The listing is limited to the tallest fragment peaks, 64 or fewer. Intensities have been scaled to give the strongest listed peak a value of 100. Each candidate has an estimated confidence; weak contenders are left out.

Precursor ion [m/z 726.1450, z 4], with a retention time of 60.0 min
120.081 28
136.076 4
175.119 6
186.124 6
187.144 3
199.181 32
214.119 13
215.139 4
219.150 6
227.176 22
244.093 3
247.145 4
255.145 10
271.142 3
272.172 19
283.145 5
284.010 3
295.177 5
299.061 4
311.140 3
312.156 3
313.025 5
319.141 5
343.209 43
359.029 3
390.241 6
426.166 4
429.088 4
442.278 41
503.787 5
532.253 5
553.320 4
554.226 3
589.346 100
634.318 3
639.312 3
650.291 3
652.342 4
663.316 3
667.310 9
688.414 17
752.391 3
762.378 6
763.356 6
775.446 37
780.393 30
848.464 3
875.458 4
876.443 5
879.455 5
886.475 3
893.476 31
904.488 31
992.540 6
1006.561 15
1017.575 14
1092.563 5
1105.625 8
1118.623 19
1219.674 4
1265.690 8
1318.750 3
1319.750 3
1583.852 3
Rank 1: IIYFDQILVNVGNFFTLESVFVAPR
Posterior probability: 99%
Elemental formula: C140H209N31O36
Precursor error: +1.1 ppm
Intensity explained: 86%
Bond coverage: 19 of 24
Source protein: Cerebellin-4 (CBLN4, Q9NTU7)
Position in protein: 92-116
Neutral mass: 2900.551 Da
Residues the ladder does not order: F4-Q6, G12-F14
Peak assignments:
ion	m/z
y5	589.346
y3	343.209
y4	442.278
y7	775.446
a2	199.181
y8	904.488
b7	893.476
b6	780.393
Imm-F	120.081
b2	227.176
y2	272.172
y10	1118.623
y6	688.414
b8	1006.561
y9	1017.575
int VN	214.119
y2-NH3	255.145
y11	1265.690
b9	1105.625
y1	175.119
b3	390.241
int VF-CO	219.150
int VN-CO	186.124
b6-H2O	762.378
y5^2+	295.177
int YF-CO	283.145
int GNF	319.141
int YFD	426.166
Imm-Y	136.076
int VF	247.145
int TL	215.139
b10	1219.674
int DQ	244.093
int YF	311.140
int YFDQ	554.226
b5-H2O	634.318
int NVG	271.142
y8-H2O	886.475
b11 isotope	1319.750
int TL-CO	187.144
b11	1318.750

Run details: organism=Homo sapiens. The proteins were cleaved with trypsin. Spectra were acquired by HCD fragmentation.